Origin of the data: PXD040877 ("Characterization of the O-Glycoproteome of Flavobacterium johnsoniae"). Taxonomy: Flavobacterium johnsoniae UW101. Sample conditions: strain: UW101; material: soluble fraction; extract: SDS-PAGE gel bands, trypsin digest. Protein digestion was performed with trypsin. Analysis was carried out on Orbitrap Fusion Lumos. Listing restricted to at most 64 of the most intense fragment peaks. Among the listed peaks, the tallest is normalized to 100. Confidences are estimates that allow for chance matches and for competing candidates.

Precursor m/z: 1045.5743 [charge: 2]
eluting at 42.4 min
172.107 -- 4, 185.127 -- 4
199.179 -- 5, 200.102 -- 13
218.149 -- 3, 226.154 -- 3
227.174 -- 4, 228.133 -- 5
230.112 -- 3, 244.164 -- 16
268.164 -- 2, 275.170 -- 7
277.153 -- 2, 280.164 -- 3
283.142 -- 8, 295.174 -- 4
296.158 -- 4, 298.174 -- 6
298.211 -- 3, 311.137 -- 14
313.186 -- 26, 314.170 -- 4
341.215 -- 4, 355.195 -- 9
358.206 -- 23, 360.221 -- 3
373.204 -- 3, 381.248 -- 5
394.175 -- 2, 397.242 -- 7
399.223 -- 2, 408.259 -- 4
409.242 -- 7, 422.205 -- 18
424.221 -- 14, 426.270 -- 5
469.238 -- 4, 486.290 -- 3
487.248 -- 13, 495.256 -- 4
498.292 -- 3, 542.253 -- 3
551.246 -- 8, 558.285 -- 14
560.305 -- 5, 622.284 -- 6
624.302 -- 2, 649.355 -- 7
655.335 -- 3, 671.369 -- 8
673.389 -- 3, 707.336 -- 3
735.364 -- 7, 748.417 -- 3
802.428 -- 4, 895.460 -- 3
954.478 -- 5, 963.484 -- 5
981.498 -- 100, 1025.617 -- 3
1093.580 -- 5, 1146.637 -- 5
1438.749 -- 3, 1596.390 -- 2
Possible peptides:
- QALLLNYQTPSLVYIEPK (confident)
Error: -5.7 ppm | Bond coverage: 9 of 17 | Measured neutral mass: 2089.134 Da | Stretches of unproven order: Q1-A2, L5-Q8, T9-L12, P17-K18
Assignments:
172.107 -- 4 (a2), 185.127 -- 4 (none)
199.179 -- 5 (none), 200.102 -- 13 (b2)
218.149 -- 3 (none), 226.154 -- 3 (y2-H2O)
227.174 -- 4 (none), 228.133 -- 5 (none)
230.112 -- 3 (none), 244.164 -- 16 (y2)
268.164 -- 2 (none), 275.170 -- 7 (none)
277.153 -- 2 (none), 280.164 -- 3 (int. PSL-H2O)
283.142 -- 8 (none), 295.174 -- 4 (b3-H2O)
296.158 -- 4 (b3-NH3), 298.174 -- 6 (int. PSL)
298.211 -- 3 (int. ALL), 311.137 -- 14 (none)
313.186 -- 26 (b3), 314.170 -- 4 (none)
341.215 -- 4 (int. LLN), 355.195 -- 9 (y3-H2O)
358.206 -- 23 (none), 360.221 -- 3 (none)
373.204 -- 3 (y3), 381.248 -- 5 (none)
394.175 -- 2 (none), 397.242 -- 7 (int. PSLV)
399.223 -- 2 (int. TPSL), 408.259 -- 4 (b4-H2O)
409.242 -- 7 (b4-NH3), 422.205 -- 18 (none)
424.221 -- 14 (none), 426.270 -- 5 (b4)
469.238 -- 4 (none), 486.290 -- 3 (y4)
487.248 -- 13 (none), 495.256 -- 4 (none)
498.292 -- 3 (none), 542.253 -- 3 (none)
551.246 -- 8 (none), 558.285 -- 14 (none)
560.305 -- 5 (int. PSLVY), 622.284 -- 6 (none)
624.302 -- 2 (none), 649.355 -- 7 (y5)
655.335 -- 3 (none), 671.369 -- 8 (none)
673.389 -- 3 (int. PSLVYI), 707.336 -- 3 (none)
735.364 -- 7 (none), 748.417 -- 3 (y6)
802.428 -- 4 (none), 895.460 -- 3 (none)
954.478 -- 5 (none), 963.484 -- 5 (none)
981.498 -- 100 (none), 1025.617 -- 3 (none)
1093.580 -- 5 (none), 1146.637 -- 5 (y10)
1438.749 -- 3 (none), 1596.390 -- 2 (none)